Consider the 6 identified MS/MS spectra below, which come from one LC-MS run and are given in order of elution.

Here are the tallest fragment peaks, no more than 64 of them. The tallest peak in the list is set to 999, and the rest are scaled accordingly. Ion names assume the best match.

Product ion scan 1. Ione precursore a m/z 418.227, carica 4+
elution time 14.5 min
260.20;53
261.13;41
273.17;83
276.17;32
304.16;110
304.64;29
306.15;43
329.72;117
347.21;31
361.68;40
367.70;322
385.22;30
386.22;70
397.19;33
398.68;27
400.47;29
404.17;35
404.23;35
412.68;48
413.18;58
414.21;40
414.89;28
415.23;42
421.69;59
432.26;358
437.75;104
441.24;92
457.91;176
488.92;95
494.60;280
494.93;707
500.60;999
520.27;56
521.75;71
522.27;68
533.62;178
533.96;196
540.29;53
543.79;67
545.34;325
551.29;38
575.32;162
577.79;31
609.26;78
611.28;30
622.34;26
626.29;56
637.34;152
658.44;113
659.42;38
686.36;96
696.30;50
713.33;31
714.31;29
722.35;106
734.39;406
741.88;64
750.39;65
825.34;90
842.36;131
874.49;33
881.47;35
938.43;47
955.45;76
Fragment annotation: 304.16: y2 | 432.26: y3 | 545.34: y4 | 273.17: y4^2 | 329.72: y5^2 | 874.49: y7 | 437.75: y7^2 | 543.79: y9^2 | 414.89: y10^3 | 686.36: y11^2 | 457.91: y11^3 | 750.39: y12^2 | 500.60: y12^3 | 533.62: y13^3 | 400.47: y13^4 | 415.23: y3-NH3 | 741.88: y12-NH3^2 | 414.21: QER internal | 533.96: y13^3 M+1
Call: AVQERPDSELLKER - 99%
Mods: none; Matched intensity: 43%; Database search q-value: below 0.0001; Neutral mass: 1668.879 Da; Residues whose order the peaks leave open: P6-D7, S8-E9, E13-R14
Looks chimeric with: IVSAFPPHQQK (3+, m/z 417.90): 540.29: y4 | 637.34: y5 | 734.39: y6 | 881.47: y7

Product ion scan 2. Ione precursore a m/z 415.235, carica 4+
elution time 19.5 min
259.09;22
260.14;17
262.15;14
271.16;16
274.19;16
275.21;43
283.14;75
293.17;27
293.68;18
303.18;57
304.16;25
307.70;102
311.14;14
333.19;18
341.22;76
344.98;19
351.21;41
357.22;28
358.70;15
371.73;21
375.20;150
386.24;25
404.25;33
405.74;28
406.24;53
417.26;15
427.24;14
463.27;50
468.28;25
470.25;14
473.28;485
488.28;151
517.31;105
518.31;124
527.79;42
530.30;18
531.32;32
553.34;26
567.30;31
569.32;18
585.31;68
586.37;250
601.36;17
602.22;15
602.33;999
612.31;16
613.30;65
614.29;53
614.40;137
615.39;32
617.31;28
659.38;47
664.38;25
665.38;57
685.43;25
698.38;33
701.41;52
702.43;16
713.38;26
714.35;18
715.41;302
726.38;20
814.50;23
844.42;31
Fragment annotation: 275.21: y2 | 404.25: y3 | 307.70: y5^2 | 701.41: y6 | 351.21: y6^2 | 814.50: y7 | 260.14: b2 | 844.42: b7 | 386.24: y3-H2O | 463.27: y8-H2O^2 | 527.79: y9-H2O^2 | 470.25: b4-NH3
Call: MKVQVEELSPIEKK - 90%
Mods: none; Matched intensity: 11%; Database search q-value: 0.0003; Neutral mass: 1656.911 Da; Residues whose order the peaks leave open: M1-K2, V3-E7, P10-I11

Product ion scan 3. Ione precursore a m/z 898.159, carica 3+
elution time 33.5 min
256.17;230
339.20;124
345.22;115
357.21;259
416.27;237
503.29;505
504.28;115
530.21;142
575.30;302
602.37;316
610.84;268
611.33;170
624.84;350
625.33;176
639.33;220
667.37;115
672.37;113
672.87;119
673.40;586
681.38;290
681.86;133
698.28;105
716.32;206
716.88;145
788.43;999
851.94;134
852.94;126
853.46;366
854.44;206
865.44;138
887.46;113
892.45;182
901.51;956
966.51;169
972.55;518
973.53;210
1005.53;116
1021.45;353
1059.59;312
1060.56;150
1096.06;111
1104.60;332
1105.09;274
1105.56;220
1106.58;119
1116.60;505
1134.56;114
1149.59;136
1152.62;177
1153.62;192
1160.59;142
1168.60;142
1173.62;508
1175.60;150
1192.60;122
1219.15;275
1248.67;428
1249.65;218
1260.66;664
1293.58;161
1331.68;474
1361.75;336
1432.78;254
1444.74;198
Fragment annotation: 345.22: y3 | 416.27: y4 | 503.29: y5 | 602.37: y6 | 673.40: y7 | 788.43: y8 | 901.51: y9 | 972.55: y10 | 1059.59: y11 | 1116.60: y12 | 1173.62: y13 | 1260.66: y14 | 1331.68: y15 | 1104.60: y24^2 | 1168.60: y25^2 | 1219.15: y26^2 | 256.17: b3 | 357.21: b4 | 1149.59: b12 | 575.30: b12^2 | 1248.67: b13 | 624.84: b13^2 | 1361.75: b14 | 681.38: b14^2 | 1432.78: b15 | 716.88: b15^2 | 1096.06: y24-NH3^2 | 339.20: b4-H2O | 667.37: b7-H2O | 1060.56: b11-H2O | 672.37: b14-H2O^2 | 672.87: b14-NH3^2 | 851.94: b19-H2O^2 | 887.46: b20-H2O^2
Call: AALTQSLQAGHAVLASGGSALDAVSAAVR - 90%
Mods: none; Matched intensity: 67%; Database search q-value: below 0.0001; Neutral mass: 2691.455 Da; Residues whose order the peaks leave open: A1-L3, S6-A12, A27-R29

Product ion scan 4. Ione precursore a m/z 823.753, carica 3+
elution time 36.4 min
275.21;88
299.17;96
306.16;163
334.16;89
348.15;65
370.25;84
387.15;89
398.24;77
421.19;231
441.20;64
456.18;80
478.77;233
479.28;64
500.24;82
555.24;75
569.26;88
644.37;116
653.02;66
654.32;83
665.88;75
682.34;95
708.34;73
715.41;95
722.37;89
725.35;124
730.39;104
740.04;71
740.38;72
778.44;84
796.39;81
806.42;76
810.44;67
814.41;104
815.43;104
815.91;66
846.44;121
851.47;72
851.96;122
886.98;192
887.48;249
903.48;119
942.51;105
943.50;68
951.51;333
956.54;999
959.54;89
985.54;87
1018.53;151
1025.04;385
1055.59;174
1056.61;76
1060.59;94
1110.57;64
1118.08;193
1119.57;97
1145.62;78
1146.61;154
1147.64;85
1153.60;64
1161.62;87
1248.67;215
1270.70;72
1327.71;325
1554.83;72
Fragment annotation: 275.21: y2 | 956.54: y8 | 478.77: y8^2 | 1055.59: y9 | 1270.70: y11 | 1327.71: y12 | 1554.83: y14 | 851.47: y15^2 | 886.98: y16^2 | 951.51: y17^2 | 1025.04: y18^2 | 1118.08: y19^2 | 1153.60: y20^2 | 421.19: b3 | 942.51: y17-H2O^2 | 306.16: WF-CO internal | 334.16: WF internal | 348.15: FEA internal | 456.18: PNED internal | 682.34: PNEDLI internal
Call: YAWFEAFNLGSQVPNEDLIKK - 99%
Mods: none; Matched intensity: 49%; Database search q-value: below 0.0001; Neutral mass: 2468.237 Da; Residues whose order the peaks leave open: N8-L9, S11-Q12, P14-I19

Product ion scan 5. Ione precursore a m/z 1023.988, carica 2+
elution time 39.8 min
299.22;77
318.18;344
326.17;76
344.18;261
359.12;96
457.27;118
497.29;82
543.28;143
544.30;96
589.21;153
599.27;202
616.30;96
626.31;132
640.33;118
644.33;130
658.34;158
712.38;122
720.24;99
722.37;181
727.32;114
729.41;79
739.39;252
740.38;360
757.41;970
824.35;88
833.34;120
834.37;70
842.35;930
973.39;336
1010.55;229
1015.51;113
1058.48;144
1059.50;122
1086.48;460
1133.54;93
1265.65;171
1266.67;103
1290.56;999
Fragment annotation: 318.18: y2 | 1290.56: y11 | 344.18: b3 | 457.27: b4 | 544.30: b5 | 658.34: b6 | 757.41: b7 | 1010.55: b10 | 326.17: b3-H2O | 640.33: b6-H2O | 739.39: b7-H2O | 740.38: b7-NH3 | 359.12: DQD internal | 599.27: PGVTED internal
Call: TLELSNVPGVTEDQDMLW - 90%
Mods: none; Matched intensity: 51%; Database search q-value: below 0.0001; Neutral mass: 2045.961 Da; Residues whose order the peaks leave open: T1-E3, P8-V10, T11-M16, L17-W18

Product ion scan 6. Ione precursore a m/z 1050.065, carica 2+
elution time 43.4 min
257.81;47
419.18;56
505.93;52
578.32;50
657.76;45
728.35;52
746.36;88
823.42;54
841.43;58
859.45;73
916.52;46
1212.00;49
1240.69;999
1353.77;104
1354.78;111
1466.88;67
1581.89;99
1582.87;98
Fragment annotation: 916.52: y8 | 1240.69: y11 | 1353.77: y12 | 1466.88: y13 | 1581.89: y14 | 419.18: b4 | 746.36: b7 | 859.45: b8 | 728.35: b7-H2O | 841.43: b8-H2O | 1354.78: y12 M+1
Call: TTTDVDLLPVQLTDALLDR - 90%
Mods: none; Matched intensity: 82%; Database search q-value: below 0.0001; Neutral mass: 2098.115 Da; Residues whose order the peaks leave open: T1-D4, P9-Q11, L12-R19

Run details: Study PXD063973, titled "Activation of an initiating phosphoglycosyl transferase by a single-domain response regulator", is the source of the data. Sample species: Myxococcus xanthus DK 1622. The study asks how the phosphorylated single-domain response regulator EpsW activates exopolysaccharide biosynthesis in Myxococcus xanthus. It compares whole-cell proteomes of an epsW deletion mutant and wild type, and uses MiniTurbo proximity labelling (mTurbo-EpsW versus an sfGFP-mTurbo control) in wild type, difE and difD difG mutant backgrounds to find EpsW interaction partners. Experimental condition: strain: DK1622 background; material: cells. The enzyme used for digestion was trypsin. Precursors were fragmented using HCD; instrument: Orbitrap Exploris 480.